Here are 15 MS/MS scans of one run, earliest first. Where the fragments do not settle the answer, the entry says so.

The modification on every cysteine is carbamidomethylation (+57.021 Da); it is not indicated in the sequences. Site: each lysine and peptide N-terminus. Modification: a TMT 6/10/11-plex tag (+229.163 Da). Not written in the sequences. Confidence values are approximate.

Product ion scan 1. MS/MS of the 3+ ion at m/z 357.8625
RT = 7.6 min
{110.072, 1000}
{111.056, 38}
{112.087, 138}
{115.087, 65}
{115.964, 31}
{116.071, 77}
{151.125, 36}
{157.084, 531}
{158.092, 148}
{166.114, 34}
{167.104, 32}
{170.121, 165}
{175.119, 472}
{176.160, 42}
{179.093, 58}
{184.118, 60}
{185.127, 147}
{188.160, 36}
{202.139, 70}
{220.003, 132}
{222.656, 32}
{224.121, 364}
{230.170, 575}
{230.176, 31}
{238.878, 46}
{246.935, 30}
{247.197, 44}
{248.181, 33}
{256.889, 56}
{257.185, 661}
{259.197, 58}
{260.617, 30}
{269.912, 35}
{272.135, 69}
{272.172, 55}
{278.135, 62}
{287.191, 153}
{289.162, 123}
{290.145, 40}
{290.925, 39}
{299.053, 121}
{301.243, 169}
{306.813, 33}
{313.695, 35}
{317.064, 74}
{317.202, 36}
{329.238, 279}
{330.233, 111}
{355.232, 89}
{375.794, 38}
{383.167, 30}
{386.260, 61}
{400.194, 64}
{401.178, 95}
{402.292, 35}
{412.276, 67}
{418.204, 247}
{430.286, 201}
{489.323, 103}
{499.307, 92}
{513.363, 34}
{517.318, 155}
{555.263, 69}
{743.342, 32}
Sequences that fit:
- VTSHQ[Deamidated]NR (70%)
- VTSHQN[Deamidated]R (30%)
Peak assignments (best match):
ion	m/z
imm(H)	110.072
imm(R-NH3)	112.087
y1-NH3	158.092
y1	175.119
cleaved tag	230.170
y2-NH3	272.135
y4^2	278.135
y2	289.162
a1	301.243
b1	329.238
y3-H2O	400.194
y3-NH3	401.178
a2	402.292
b2-H2O	412.276
y3	418.204
b2	430.286
a3	489.323
b3-H2O	499.307
b3	517.318
y4	555.263
y6	743.342

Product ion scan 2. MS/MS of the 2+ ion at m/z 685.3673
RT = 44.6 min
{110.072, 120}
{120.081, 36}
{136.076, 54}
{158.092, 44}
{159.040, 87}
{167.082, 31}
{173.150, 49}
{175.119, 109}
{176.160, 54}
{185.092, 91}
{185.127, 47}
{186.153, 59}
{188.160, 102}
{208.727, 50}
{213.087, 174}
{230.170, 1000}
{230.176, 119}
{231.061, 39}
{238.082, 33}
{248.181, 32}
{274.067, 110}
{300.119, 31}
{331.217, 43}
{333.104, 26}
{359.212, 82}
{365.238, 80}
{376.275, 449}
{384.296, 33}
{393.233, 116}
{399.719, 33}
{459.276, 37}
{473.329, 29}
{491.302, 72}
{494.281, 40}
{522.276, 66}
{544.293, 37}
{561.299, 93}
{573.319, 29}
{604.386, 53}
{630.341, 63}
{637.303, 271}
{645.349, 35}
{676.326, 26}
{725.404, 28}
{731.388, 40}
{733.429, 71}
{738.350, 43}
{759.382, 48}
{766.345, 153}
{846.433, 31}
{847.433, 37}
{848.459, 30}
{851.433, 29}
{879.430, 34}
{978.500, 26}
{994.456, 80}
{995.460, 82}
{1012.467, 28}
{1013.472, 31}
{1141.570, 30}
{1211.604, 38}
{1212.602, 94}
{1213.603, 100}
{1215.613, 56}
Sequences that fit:
- YEDEIN[Deamidated]K (99%)
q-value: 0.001; Stretches of unproven order: none
Peak assignments:
ion	m/z
imm(Y)	136.076
cleaved tag	230.170
a1	365.238
y1	376.275
b1	393.233
y2	491.302
a2	494.281
b2	522.276
y3	604.386
b3	637.303
y4	733.429
a4	738.350
b4	766.345
y5	848.459
a5	851.433
b5	879.430
b6	994.456
b6 iso1	995.460

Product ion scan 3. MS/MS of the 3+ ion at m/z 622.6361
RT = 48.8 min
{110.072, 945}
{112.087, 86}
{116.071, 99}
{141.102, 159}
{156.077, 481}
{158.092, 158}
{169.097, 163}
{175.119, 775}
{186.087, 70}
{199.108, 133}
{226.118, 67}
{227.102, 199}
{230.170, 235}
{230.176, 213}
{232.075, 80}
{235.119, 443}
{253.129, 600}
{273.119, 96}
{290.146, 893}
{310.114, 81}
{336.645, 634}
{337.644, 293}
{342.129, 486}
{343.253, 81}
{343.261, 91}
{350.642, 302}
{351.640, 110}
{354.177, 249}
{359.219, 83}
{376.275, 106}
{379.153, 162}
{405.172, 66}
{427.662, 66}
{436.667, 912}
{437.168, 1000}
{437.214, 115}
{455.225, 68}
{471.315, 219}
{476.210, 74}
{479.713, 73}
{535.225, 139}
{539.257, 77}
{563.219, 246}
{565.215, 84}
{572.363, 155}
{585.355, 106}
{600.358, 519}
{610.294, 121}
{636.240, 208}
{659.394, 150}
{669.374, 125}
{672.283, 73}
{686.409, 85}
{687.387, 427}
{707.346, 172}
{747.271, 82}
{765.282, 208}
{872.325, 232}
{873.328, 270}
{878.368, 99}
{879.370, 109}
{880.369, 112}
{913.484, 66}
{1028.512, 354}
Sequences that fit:
- LQESPEDMPAGQTPH (99%)
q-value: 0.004; Stretches of unproven order: P5-E6, G11-Q12
Peak assignments:
ion	m/z
imm(H)	110.072
y1	156.077
internal PAG	226.118
cleaved tag	230.170
y2-H2O	235.119
y2	253.129
internal PED	342.129
b1	343.253
y3	354.177
internal PAGQT	455.225
b2	471.315
y5	539.257
a3	572.363
b3	600.358
y6	610.294
a4	659.394
b4-H2O	669.374
b4	687.387
y7	707.346
b6	913.484
b7	1028.512

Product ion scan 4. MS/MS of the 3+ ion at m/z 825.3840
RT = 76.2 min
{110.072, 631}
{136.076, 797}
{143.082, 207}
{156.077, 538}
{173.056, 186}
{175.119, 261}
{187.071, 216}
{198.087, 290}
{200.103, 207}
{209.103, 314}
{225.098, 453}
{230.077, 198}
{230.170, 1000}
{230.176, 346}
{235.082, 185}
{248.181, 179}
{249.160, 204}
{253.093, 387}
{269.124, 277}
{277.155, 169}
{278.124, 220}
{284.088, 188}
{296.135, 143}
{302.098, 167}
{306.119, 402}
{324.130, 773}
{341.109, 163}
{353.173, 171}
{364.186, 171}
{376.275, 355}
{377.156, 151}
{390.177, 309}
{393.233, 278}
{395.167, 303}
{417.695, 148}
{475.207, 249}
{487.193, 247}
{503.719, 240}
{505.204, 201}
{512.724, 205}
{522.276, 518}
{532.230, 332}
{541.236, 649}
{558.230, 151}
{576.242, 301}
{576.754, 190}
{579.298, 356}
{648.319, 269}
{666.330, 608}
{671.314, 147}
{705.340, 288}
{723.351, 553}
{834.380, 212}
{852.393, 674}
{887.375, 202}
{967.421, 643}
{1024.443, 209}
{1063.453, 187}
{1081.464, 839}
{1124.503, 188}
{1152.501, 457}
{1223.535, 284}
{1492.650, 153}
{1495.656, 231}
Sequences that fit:
- YEGSGEDGGAAAQSLYIAN[Deamidated]HAY (95%)
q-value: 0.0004; Stretches of unproven order: A12-I17, H20-Y22
Peak assignments:
ion	m/z
imm(H)	110.072
imm(Y)	136.076
internal AA	143.082
internal DG	173.056
internal EG	187.071
internal AQ	200.103
internal HA	209.103
internal N[Deamidated]H-CO	225.098
internal DGG	230.077
cleaved tag	230.170
internal LY-CO	249.160
internal N[Deamidated]H	253.093
internal LY	277.155
internal GED-H2O	284.088
internal GED	302.098
internal AN[Deamidated]H	324.130
internal SLY	364.186
y3	390.177
b1	393.233
internal AN[Deamidated]HA	395.167
y4-H2O	487.193
y4	505.204
b2	522.276
y5	576.242
b3	579.298
b4-H2O	648.319
b4	666.330
b5-H2O	705.340
b5	723.351
b6-H2O	834.380
b6	852.393
b7	967.421
b8	1024.443
b9-H2O	1063.453
b9	1081.464
a10	1124.503
b10	1152.501
b11	1223.535
b14-NH3	1492.650

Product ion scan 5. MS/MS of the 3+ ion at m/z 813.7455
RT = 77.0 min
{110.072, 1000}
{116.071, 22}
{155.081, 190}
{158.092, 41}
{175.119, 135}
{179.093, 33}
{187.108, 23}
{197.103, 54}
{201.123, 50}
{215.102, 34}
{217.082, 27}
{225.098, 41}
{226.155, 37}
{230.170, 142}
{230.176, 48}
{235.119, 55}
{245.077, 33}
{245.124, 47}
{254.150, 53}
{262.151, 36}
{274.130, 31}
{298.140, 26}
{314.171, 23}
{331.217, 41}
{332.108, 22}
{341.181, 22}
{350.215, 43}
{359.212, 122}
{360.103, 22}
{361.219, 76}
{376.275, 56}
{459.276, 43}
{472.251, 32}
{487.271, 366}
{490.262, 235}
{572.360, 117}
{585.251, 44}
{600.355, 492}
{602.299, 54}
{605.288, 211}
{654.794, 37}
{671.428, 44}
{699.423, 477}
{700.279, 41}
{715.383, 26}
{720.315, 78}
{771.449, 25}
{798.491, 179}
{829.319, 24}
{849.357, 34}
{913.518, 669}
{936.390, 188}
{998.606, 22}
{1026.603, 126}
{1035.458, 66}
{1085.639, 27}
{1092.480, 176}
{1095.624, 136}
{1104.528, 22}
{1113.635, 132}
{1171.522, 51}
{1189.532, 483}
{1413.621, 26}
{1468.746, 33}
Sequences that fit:
- EQIVVDLSHPGVSEDDQ[Deamidated]VSR (99%)
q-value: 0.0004; Stretches of unproven order: none
Peak assignments:
ion	m/z
imm(H)	110.072
internal PG	155.081
y1-NH3	158.092
y1	175.119
internal VS	187.108
internal SH-CO	197.103
internal LS	201.123
internal VD	215.102
internal SE	217.082
internal SH	225.098
cleaved tag	230.170
internal HP	235.119
internal ED	245.077
y2-NH3	245.124
internal PGV	254.150
y2	262.151
internal VVD	314.171
a1	331.217
internal SED	332.108
internal PGVS	341.181
b1	359.212
internal EDD	360.103
y3	361.219
a2	459.276
y4-H2O	472.251
b2	487.271
y4	490.262
a3	572.360
internal PGVSED	585.251
b3	600.355
y5	605.288
y12-H2O^2	654.794
a4	671.428
b4	699.423
y6	720.315
b5	798.491
y7	849.357
b6	913.518
y8	936.390
a7	998.606
b7	1026.603
y9	1035.458
a8	1085.639
y10	1092.480
b8-H2O	1095.624
b8	1113.635
y11-H2O	1171.522
y11	1189.532
y13	1413.621

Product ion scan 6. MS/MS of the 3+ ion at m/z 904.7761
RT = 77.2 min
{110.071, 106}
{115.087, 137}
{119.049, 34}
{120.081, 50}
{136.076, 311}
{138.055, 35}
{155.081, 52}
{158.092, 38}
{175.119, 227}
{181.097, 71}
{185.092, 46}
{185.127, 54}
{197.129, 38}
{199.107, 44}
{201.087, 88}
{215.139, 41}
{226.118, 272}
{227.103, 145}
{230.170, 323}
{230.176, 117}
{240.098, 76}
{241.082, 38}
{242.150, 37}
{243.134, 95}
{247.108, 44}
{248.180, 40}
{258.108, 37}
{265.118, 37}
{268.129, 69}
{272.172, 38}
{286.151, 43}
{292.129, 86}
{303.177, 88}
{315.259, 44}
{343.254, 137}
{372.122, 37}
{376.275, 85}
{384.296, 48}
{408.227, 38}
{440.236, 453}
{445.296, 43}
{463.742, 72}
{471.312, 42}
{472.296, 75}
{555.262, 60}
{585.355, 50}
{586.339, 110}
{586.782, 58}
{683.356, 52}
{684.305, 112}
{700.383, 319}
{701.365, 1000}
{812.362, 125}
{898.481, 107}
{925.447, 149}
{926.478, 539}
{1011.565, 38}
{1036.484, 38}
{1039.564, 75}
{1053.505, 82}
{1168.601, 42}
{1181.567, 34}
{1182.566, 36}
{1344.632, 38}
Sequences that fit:
- LQN[Deamidated]DPQLEAEYQQLQEDHQR (60%)
- LQ[Deamidated]NDPQLEAEYQQLQEDHQR (20%)
- LQNDPQ[Deamidated]LEAEYQQLQEDHQR (15%)
Peak assignments (best match):
ion	m/z
imm(H)	110.071
imm(Y)	136.076
y1-NH3	158.092
y1	175.119
internal EA	201.087
internal LE-CO	215.139
internal PQ	226.118
cleaved tag	230.170
internal QE-H2O	240.098
internal QL	242.150
internal LE	243.134
internal QE	258.108
y2-NH3	286.151
internal YQ	292.129
y2	303.177
a1	315.259
b1	343.254
y3	440.236
b2	471.312
y4	555.262
b3	586.339
b4-H2O	683.356
y5	684.305
b4	701.365
y6	812.362
a6	898.481
y7	925.447
b6	926.478
a7	1011.565
y8-NH3	1036.484
b7	1039.564
y8	1053.505
b8	1168.601
y9	1181.567
y9 iso1	1182.566
y10	1344.632

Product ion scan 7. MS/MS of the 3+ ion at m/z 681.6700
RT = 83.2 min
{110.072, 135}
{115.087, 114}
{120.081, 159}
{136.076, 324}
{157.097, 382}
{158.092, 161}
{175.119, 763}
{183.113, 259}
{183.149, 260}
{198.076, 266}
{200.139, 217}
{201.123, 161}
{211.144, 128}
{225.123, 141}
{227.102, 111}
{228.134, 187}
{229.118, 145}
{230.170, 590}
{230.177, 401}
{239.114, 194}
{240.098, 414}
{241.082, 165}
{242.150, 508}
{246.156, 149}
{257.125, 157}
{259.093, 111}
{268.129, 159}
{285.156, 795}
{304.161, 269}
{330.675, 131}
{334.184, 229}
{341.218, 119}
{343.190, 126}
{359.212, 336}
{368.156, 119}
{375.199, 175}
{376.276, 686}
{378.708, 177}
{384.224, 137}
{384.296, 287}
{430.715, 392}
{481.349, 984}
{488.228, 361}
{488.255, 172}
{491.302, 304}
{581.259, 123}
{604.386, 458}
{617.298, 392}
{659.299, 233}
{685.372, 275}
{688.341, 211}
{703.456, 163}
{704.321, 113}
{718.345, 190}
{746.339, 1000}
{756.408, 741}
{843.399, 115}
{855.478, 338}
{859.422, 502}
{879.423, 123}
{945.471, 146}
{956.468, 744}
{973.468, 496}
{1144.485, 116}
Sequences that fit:
- EEEELNLPISPEEER with an M+1 precursor (50%)
- EEEELN[Deamidated]LPISPEEER (40%)
Peak assignments (best match):
ion	m/z
y1-NH3	158.092
y1	175.119
cleaved tag	230.170
y2	304.161
internal LNL	341.218
b1	359.212
b2	488.255
b3	617.298
y5	659.299
a4	718.345
b4	746.339
b5	859.422
a6	945.471
y8	956.468
b6	973.468

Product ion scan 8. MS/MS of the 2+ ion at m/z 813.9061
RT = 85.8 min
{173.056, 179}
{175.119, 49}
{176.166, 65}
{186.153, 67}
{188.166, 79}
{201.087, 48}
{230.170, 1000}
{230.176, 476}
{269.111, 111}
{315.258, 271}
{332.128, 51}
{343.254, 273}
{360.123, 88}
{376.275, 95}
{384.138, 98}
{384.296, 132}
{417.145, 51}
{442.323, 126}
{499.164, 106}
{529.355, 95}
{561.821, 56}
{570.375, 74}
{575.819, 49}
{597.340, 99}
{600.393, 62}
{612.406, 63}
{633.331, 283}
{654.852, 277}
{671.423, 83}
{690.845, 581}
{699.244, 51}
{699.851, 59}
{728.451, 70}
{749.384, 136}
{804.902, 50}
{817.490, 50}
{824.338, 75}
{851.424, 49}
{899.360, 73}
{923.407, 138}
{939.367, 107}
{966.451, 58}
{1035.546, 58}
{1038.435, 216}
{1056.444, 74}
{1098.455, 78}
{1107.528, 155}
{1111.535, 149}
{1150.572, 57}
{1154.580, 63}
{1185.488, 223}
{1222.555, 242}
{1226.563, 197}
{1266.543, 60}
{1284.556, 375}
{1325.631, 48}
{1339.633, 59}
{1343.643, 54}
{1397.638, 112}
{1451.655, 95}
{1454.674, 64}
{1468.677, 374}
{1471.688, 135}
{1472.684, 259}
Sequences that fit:
- IVSAQSLAEDDVE + a sodium ion in place of a proton (+21.982 Da) (site open) (90%)
Peak assignments:
ion	m/z
cleaved tag	230.170
a1	315.258
b1	343.254
y3	384.138
b2	442.323
y4	499.164
b3	529.355
b4	600.393
y6	699.244
b5	728.451
precursor-H2O^2	804.902
y8	899.360
y10	1098.455
y11	1185.488
y12-H2O	1266.543
y12	1284.556

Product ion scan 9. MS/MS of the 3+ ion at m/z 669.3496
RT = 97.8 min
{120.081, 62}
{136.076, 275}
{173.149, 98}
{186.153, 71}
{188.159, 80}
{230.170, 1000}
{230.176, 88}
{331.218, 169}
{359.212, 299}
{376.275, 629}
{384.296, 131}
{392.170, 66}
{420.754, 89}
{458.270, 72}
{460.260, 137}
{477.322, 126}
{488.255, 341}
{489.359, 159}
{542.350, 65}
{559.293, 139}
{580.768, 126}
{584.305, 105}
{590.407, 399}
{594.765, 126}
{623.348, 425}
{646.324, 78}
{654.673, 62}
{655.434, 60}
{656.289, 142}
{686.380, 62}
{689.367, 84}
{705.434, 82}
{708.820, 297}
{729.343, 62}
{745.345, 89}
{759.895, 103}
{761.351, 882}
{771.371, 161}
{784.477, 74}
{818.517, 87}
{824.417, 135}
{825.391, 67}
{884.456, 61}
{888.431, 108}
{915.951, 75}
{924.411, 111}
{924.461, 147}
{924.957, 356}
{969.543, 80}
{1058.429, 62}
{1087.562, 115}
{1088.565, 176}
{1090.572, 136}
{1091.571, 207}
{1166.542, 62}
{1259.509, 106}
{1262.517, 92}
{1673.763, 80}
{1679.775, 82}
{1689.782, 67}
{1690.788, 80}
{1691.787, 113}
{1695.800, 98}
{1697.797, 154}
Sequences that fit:
- EEASDYLELDTIK and a sodium ion in place of a proton (+21.982 Da), position not fixed by the fragments (90%)
Peak assignments:
ion	m/z
imm(Y)	136.076
cleaved tag	230.170
a1	331.218
b1	359.212
y1	376.275
y5^2	420.754
a2	460.260
b2	488.255
y2	489.359
b3	559.293
y3	590.407
y8^2	623.348
b4	646.324
y11^2	759.895
b5	761.351
y12^2	824.417
b6	924.411
y6	969.543
b8	1166.542

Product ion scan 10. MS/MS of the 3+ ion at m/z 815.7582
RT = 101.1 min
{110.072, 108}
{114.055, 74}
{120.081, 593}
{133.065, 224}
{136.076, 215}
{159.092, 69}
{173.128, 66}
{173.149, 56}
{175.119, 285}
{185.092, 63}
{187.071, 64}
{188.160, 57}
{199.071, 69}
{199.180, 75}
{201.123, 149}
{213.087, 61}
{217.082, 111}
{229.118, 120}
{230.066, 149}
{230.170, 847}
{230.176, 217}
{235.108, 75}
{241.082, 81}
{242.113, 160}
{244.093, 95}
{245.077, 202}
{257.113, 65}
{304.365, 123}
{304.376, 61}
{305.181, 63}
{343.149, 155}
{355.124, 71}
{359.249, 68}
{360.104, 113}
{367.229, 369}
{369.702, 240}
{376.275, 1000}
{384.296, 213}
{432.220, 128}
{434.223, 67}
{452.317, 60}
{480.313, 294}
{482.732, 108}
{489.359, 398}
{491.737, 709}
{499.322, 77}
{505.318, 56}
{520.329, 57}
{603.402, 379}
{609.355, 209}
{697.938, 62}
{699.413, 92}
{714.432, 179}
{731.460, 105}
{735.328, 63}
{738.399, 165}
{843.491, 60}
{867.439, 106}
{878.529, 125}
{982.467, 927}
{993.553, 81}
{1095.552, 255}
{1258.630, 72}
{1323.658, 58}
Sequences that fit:
- HIEEEN[Deamidated]LIDEDFQNLK (99%)
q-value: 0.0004; Stretches of unproven order: I8-D9
Peak assignments:
ion	m/z
imm(H)	110.072
imm(F)	120.081
internal N[Deamidated]L-CO	201.123
internal EN[Deamidated]-CO	217.082
internal N[Deamidated]L	229.118
cleaved tag	230.170
internal EN[Deamidated]	245.077
b3^2	305.181
y1-NH3	359.249
internal DED	360.104
b1	367.229
b4^2	369.702
y1	376.275
b5^2	434.223
a2	452.317
b2	480.313
b6-H2O^2	482.732
y2	489.359
b6^2	491.737
y3	603.402
b3	609.355
y4-NH3	714.432
y4	731.460
b4	738.399
b5	867.439
y5	878.529
b6	982.467
y6	993.553
b7	1095.552
b9	1323.658

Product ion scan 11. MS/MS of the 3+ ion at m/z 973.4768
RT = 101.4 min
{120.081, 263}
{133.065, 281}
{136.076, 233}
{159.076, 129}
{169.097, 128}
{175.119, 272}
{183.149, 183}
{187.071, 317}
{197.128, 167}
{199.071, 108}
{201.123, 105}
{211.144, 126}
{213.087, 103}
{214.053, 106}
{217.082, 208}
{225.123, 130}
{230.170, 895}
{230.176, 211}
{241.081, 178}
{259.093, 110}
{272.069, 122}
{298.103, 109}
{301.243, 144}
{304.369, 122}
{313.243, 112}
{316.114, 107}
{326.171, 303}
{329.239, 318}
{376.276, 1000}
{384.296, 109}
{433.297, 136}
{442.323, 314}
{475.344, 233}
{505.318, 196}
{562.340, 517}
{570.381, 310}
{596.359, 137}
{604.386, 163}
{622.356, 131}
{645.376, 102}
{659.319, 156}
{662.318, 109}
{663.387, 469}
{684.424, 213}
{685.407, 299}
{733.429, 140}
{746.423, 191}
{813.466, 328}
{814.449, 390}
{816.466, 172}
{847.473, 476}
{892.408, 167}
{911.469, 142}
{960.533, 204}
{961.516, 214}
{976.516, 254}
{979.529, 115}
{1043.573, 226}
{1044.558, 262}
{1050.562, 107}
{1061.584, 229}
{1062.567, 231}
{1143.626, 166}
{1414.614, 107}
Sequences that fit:
- VIQN[Deamidated]EFTVGEECELETM[Oxidation]TGEK (75%)
- VIQNEFTVGEECELETM[Oxidation]TGEK with an M+1 precursor (15%)
Peak assignments (best match):
ion	m/z
imm(F)	120.081
cleaved tag	230.170
internal GEE-H2O	298.103
a1	301.243
internal GEE	316.114
b1	329.239
y1	376.276
b2	442.323
y2	505.318
y3	562.340
b3	570.381
y4-H2O	645.376
y4	663.387
b4	685.407
y5-CH4SO	746.423
b5	814.449
y6-CH4SO	847.473
y6	911.469
b6	961.516
y7-CH4SO	976.516
b7-H2O	1044.558
b7	1062.567
b8-H2O	1143.626

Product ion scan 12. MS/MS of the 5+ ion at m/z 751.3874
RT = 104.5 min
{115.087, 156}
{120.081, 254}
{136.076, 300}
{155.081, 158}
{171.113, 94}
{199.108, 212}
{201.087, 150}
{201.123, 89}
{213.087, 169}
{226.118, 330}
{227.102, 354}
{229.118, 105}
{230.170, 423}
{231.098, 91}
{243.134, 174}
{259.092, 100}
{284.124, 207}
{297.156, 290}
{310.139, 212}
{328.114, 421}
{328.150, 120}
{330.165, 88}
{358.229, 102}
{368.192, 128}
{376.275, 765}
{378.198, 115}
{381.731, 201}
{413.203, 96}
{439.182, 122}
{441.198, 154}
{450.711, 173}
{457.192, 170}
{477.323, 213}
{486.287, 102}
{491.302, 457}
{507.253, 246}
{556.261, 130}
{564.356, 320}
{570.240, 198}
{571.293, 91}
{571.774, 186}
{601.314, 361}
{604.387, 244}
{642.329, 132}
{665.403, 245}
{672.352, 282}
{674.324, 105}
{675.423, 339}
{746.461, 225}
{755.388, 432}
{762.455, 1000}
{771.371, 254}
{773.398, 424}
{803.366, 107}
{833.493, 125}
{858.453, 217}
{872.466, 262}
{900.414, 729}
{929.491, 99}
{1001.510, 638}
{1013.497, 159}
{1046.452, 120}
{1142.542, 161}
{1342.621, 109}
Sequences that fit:
- QQDATVEPETEVVGPELPDDLEPQAAPTSTK with an M+3 precursor (85%)
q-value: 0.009; Stretches of unproven order: P8-A25
Peak assignments:
ion	m/z
cleaved tag	230.170
internal GPE	284.124
internal PQA	297.156
internal PET-H2O	310.139
internal PDD	328.114
internal PET	328.150
internal TVE	330.165
b1	358.229
internal PQAA	368.192
y1	376.275
y5^2	381.731
internal LPDD	441.198
internal EPET	457.192
y2	477.323
b2	486.287
internal PETEV	556.261
y3	564.356
internal PDDLE	570.240
b3	601.314
y4	665.403
b4	672.352
b5-H2O	755.388
y5	762.455
b5	773.398
y6	833.493
b6	872.466
b7	1001.510

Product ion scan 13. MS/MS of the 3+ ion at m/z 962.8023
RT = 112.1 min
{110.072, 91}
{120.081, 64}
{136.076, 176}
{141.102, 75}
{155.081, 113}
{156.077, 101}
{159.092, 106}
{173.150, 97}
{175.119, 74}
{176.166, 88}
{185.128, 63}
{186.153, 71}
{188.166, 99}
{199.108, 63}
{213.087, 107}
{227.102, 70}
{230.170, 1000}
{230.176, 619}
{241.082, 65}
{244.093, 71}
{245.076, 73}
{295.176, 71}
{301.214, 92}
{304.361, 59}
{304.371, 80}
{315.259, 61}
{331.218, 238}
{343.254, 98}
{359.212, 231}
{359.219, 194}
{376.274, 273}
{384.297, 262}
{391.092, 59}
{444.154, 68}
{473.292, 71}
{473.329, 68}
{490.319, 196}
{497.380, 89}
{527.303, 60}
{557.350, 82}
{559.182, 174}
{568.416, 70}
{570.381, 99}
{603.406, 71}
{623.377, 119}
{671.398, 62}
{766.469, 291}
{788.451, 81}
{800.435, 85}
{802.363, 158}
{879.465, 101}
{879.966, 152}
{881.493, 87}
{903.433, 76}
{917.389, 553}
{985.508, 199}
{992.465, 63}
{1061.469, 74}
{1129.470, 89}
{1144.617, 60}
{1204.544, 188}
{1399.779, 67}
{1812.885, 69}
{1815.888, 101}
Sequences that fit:
- EPACDDPDTEQAALAAVDYINK and a sodium ion in place of a proton (+21.982 Da), position not fixed by the fragments (90%)
Peak assignments:
ion	m/z
imm(Y)	136.076
cleaved tag	230.170
a1	331.218
b1	359.212
y1	376.274
internal CDD	391.092
internal PACD	444.154
y2-NH3	473.292
y2	490.319
b3	527.303
internal PACDD	559.182
y3	603.406
y4	766.469
b5	802.363
y14^2	879.465
y14^2 iso1	879.966
b6	917.389
y16^2	985.508
b8	1129.470
y8	1144.617
y11	1399.779

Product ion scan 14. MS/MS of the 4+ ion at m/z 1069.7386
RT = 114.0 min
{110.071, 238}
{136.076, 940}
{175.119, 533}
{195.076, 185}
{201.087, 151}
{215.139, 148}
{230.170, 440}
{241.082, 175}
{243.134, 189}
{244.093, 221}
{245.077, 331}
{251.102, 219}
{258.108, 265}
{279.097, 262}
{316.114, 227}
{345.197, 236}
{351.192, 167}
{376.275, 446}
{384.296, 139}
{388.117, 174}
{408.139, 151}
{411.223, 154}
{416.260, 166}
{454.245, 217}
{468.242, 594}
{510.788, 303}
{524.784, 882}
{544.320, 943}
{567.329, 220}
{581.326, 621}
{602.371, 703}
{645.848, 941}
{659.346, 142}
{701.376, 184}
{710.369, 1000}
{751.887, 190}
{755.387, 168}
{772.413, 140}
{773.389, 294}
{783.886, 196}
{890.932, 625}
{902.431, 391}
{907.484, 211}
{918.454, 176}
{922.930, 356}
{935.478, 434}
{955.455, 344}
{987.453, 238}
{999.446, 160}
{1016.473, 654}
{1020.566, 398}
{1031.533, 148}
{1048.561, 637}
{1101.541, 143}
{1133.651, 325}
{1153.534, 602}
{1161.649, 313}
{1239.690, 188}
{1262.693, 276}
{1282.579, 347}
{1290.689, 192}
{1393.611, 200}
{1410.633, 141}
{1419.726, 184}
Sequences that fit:
- DRAEAYLIEEM[Oxidation]YDEAIQDYETAQEHNENDQQIR with an M+1 precursor (98%)
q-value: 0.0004; Stretches of unproven order: R2-E4, Y12-D13, A15-A22, Q31-I32
Peak assignments:
ion	m/z
imm(H)	110.071
imm(Y)	136.076
y1	175.119
internal AE	201.087
internal IE-CO	215.139
cleaved tag	230.170
internal IE	243.134
internal QD	244.093
internal DE	245.077
internal YD-CO	251.102
internal QE	258.108
internal YD	279.097
internal DEA	316.114
b1	345.197
b4^2	351.192
internal YDE	408.139
y3	416.260
b6^2	468.242
b7^2	524.784
y4	544.320
b8^2	581.326
b9^2	645.848
y5	659.346
b4	701.376
b10^2	710.369
b5-NH3	755.387
b5	772.413
y6	773.389
b11^2	783.886
y7	902.431
a6	907.484
b6-NH3	918.454
b13^2	922.930
b6	935.478
b14^2	987.453
y8-NH3	999.446
y8	1016.473
a7	1020.566
b7-NH3	1031.533
b7	1048.561
a8	1133.651
y9	1153.534
b8	1161.649
a9	1262.693
y10	1282.579
b9	1290.689
y11-NH3	1393.611
y11	1410.633
b10	1419.726

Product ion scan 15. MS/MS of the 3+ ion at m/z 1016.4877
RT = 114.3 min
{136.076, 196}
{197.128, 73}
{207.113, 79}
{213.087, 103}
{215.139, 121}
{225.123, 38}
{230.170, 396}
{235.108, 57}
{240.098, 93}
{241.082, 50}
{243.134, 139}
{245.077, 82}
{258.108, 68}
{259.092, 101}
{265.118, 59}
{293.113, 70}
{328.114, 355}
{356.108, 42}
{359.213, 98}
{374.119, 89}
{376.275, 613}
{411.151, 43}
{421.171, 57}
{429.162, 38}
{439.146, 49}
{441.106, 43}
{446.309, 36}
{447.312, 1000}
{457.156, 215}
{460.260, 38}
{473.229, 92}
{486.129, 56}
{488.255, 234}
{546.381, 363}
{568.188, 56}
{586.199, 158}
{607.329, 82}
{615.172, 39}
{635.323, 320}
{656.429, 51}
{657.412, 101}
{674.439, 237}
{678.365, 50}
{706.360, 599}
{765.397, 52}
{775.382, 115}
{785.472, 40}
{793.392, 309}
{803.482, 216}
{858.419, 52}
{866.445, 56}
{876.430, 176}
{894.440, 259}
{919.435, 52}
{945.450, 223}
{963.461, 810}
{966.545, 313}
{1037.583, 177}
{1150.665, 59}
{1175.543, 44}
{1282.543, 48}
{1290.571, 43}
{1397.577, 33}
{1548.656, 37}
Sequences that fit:
- EEFASTCP[Oxidation]DDEEIELAYEQVAK (75%)
Peak assignments:
ion	m/z
imm(Y)	136.076
internal AY-CO	207.113
internal EI-CO	215.139
internal EI-H2O	225.123
cleaved tag	230.170
internal AY	235.108
internal EQ-H2O	240.098
internal EE-H2O	241.082
internal EI	243.134
internal DE	245.077
internal EQ	258.108
internal EE	259.092
internal YE-CO	265.118
internal YE	293.113
internal DEE-H2O	356.108
b1	359.213
internal DEE	374.119
y1	376.275
internal YEQ	421.171
y2	447.312
a2	460.260
b2	488.255
y3	546.381
a3	607.329
b3	635.323
y4-H2O	656.429
y4-NH3	657.412
y4	674.439
a4	678.365
b4	706.360
a5	765.397
b5-H2O	775.382
y5-H2O	785.472
b5	793.392
y5	803.482
a6	866.445
b6-H2O	876.430
b6	894.440
y6	966.545
y7	1037.583
y8	1150.665
b9	1282.543
b10	1397.577

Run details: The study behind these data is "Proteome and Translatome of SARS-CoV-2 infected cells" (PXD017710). Taxonomy: Homo sapiens. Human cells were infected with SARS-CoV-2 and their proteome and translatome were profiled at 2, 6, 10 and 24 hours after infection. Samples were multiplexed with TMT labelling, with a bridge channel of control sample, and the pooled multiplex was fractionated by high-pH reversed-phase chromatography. Experimental condition: run type: fraction series; material: cells; fraction: 1. Protease for the digest: trypsin. Fragmentation was carried out by HCD, with Q Exactive HF as the instrument.